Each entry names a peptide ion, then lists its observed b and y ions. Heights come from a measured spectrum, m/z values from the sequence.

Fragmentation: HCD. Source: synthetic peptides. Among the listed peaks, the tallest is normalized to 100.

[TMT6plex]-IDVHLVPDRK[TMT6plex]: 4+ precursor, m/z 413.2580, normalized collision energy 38
> 266.692;20 = y2^2
> 324.206;2 = y3^2
> 343.254;10 = b1
> 347.708;17 = b4^2
> 365.228;20 = y7^3
> 372.732;22 = y4^2
> 376.276;9 = y1
> 398.250;1 = y8^3
> 404.250;3 = b5^2
> 422.266;31 = y5^2
> 458.281;100 = b2
> 478.808;58 = y6^2
> 532.377;1 = y2
> 547.338;8 = y7^2
> 557.350;33 = b3
> 654.385;1 = y9^2
> 694.409;4 = b4
> 744.457;4 = y4

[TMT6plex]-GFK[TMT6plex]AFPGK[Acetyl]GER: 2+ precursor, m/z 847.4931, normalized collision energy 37
> 175.119;100 = y1
> 287.192;36 = b1
> 361.183;17 = y3
> 434.260;24 = b2
> 505.315;57 = b5^2
> 531.289;13 = y4
> 582.352;8 = b7^2
> 588.310;12 = y5
> 630.867;12 = y9^2
> 667.405;22 = b8^2
> 685.363;91 = y6
> 695.916;20 = b9^2
> 760.437;27 = b10^2
> 791.518;57 = b3
> 832.431;29 = y7
> 862.555;57 = b4
> 903.468;39 = y8
> 1009.624;48 = b5
> 1260.726;9 = y9
> 1519.867;31 = b10

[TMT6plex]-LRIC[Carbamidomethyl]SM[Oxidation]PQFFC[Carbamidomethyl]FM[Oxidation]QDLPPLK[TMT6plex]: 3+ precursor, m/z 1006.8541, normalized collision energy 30
> 293.710;4 = y3^2
> 342.236;30 = y4^2
> 343.254;2 = b1
> 376.276;10 = y1
> 489.360;3 = y2
> 499.355;1 = b2
> 503.772;1 = b6^2
> 586.413;19 = y3
> 616.328;4 = b8^2
> 683.465;100 = y4
> 689.862;5 = b9^2
> 763.396;4 = b10^2
> 796.549;15 = y5
> 843.412;6 = b11^2
> 859.502;2 = b5
> 911.576;8 = y6
> 916.946;3 = b12^2
> 958.486;5 = y13^2
> 990.464;5 = b13^2
> 1039.635;5 = y7
> 1054.493;2 = b14^2
> 1080.530;30 = y15^2
> 1112.006;17 = b15^2
> 1168.548;10 = b16^2
> 1333.739;2 = y9
> 1378.717;2 = b9
> 1525.786;2 = b10

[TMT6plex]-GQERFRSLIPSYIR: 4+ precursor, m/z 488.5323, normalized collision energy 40
> 175.119;62 = y1
> 287.192;5 = b1
> 288.203;10 = y2
> 318.179;22 = y5^2
> 335.193;26 = b6^3
> 350.701;7 = b4^2
> 364.203;26 = b7^3
> 401.898;16 = b8^3
> 415.250;6 = b2
> 424.235;2 = b5^2
> 439.593;12 = b9^3
> 451.266;17 = y3
> 469.945;4 = y11^3
> 471.944;6 = b10^3
> 474.779;3 = y8^2
> 500.954;17 = b11^3
> 502.285;5 = b6^2
> 538.298;63 = y4
> 544.293;12 = b3
> 545.801;4 = b7^2
> 555.309;4 = b12^3
> 555.646;4 = y13^3
> 593.003;4 = b13^3
> 602.343;10 = b8^2
> 626.364;3 = y10^2
> 635.351;100 = y5
> 658.885;5 = b9^2
> 707.412;1 = b10^2
> 748.435;4 = y6
> 750.928;6 = b11^2
> 861.519;2 = y7
> 948.551;1 = y8

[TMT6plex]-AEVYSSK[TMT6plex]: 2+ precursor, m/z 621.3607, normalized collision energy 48
> 301.207;3 = b1
> 376.276;89 = y1
> 463.308;79 = y2
> 550.340;100 = y3
> 692.382;60 = b4
> 779.414;32 = b5
> 866.446;7 = b6

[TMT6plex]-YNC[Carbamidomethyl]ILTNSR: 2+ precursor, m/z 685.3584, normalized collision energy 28
> 175.119;52 = y1
> 262.151;19 = y2
> 376.194;9 = y3
> 393.234;68 = b1
> 477.242;20 = y4
> 507.276;33 = b2
> 590.326;18 = y5
> 667.307;52 = b3
> 703.410;16 = y6
> 780.391;78 = b4
> 863.440;25 = y7
> 893.475;100 = b5
> 977.483;70 = y8
> 994.523;49 = b6
> 1108.566;23 = b7
> 1195.598;30 = b8

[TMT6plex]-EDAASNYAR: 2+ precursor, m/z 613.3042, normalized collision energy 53
> 175.119;77 = y1
> 246.156;11 = y2
> 359.213;23 = b1
> 409.219;8 = y3
> 474.240;100 = b2
> 523.262;4 = y4
> 545.277;63 = b3
> 610.294;3 = y5
> 616.314;43 = b4
> 681.331;4 = y6
> 703.346;18 = b5
> 752.369;14 = y7
> 817.389;9 = b6
> 867.396;4 = y8

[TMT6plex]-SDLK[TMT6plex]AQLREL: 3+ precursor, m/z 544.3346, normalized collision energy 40
> 132.102;9 = y1
> 317.202;12 = b1
> 417.246;7 = y3
> 432.229;76 = b2
> 451.789;67 = b4^2
> 487.308;53 = b5^2
> 530.330;10 = y4
> 543.845;36 = y7^2
> 545.313;9 = b3
> 551.337;100 = b6^2
> 600.387;68 = y8^2
> 607.879;33 = b7^2
> 657.901;15 = y9^2
> 658.388;20 = y5
> 729.425;31 = y6

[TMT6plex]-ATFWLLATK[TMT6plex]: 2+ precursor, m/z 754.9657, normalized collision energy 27
> 301.207;62 = b1
> 376.276;49 = y1
> 402.255;39 = b2
> 477.323;61 = y2
> 548.361;100 = y3
> 549.323;42 = b3
> 661.445;81 = y4
> 735.403;60 = b4
> 774.529;57 = y5
> 848.487;68 = b5
> 960.608;58 = y6
> 961.571;68 = b6
> 1032.608;20 = b7
> 1107.676;16 = y7
> 1133.656;22 = b8
> 1208.724;29 = y8